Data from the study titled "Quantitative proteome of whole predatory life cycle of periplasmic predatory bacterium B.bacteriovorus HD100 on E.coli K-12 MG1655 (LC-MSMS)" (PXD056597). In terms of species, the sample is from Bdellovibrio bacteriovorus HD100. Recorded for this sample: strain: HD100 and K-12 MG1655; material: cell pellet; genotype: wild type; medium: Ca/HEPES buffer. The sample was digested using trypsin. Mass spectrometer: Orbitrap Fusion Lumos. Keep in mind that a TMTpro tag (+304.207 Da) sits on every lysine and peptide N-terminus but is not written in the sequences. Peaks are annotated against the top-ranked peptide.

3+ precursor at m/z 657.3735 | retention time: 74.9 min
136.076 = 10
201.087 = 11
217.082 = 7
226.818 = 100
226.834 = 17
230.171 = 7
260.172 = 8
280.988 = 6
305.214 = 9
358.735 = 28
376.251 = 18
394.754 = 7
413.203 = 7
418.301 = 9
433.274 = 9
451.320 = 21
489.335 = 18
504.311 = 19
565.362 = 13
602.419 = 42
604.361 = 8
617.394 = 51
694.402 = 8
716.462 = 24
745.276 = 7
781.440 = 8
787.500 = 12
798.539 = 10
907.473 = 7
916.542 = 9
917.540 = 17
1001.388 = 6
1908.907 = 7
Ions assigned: 305.214: whole tag, 376.251: b1, 451.320: y1, 489.335: b2, 565.362: y2, 602.419: b3, 694.402: y3, 781.440: y4, 798.539: b5
First choice: AILPVDEFSENK
Conf.: 99%
Mods: only the fixed ones; Precursor error: -1.6 ppm; Intensity explained: 27%; Cleavages seen: 8 of 11; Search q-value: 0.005; Protein match: DNA gyrase subunit A (gyrA, A0A162GUI4); Neutral mass: 1969.099 Da; Order not shown by the fragments: P4-V5, D6-F8